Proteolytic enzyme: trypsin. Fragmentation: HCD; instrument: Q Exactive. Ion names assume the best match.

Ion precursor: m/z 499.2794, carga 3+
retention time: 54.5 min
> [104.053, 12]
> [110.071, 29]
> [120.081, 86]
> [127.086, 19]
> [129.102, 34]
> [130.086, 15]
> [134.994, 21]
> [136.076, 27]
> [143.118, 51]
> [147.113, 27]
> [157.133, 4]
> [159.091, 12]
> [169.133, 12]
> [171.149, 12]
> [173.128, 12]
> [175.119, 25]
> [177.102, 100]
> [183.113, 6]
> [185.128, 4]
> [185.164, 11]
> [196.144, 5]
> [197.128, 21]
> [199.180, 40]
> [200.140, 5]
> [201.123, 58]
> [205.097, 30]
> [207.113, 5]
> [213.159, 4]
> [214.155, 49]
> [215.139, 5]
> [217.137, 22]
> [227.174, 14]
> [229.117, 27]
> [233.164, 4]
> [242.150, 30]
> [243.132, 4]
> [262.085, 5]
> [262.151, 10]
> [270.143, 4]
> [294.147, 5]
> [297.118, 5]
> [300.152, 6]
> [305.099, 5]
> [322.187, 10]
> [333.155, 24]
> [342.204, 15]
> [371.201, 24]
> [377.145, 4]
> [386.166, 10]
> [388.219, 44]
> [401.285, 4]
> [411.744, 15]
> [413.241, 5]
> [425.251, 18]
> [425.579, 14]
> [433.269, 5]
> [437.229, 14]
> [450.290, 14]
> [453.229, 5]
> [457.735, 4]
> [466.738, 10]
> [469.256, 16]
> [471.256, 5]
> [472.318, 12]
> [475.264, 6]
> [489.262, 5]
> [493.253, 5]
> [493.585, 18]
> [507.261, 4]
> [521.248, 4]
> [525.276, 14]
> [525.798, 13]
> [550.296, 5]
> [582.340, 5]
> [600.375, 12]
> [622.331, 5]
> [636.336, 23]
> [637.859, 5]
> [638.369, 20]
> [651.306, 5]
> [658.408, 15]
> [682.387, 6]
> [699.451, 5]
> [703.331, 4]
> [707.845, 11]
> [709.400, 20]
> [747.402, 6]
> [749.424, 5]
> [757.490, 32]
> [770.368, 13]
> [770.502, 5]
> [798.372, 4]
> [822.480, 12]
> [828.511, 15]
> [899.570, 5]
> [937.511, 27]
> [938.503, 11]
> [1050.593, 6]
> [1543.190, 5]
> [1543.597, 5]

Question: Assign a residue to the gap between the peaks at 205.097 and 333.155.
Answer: A residue mass of 128.059, that of glutamine (Q), matches the observed gap of 128.058.

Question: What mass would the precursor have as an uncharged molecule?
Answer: In daltons, 1494.816, from (m/z − 1.00728) × 3.

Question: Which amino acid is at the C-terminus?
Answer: Lysine, K.

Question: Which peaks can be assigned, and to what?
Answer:
  147.113 y1 +K
  388.219 y4 +PSG
  525.276 y5 +H
  638.369 y6 +I
  709.400 y7 +A
  822.480 y8 +L
  411.744 y8²⁺
  937.511 y9 +D
  469.256 y9²⁺
  1050.593 y10 +I
  525.798 y10²⁺
  582.340 y11²⁺ +I
  205.097 b2 +GF
  333.155 b3 +Q
  129.102 y1-H2O
  130.086 y1-NH3
  507.261 y5-H2O
  177.102 a2
  300.152 int DLA
  322.187 int AIH
  342.204 int IID
  413.241 int IDLA
  110.071 imm H
  120.081 imm F

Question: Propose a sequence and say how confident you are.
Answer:
* GFQIIDLAIHPSGK - confident, 99%

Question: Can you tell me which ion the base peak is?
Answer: You are looking at a2 at m/z 177.102, which corresponds to the first 2 residues (GF), charge 1+, minus CO.

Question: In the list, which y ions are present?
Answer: y1, y4, y5, y6, y7, y8, y9, y10 and y11.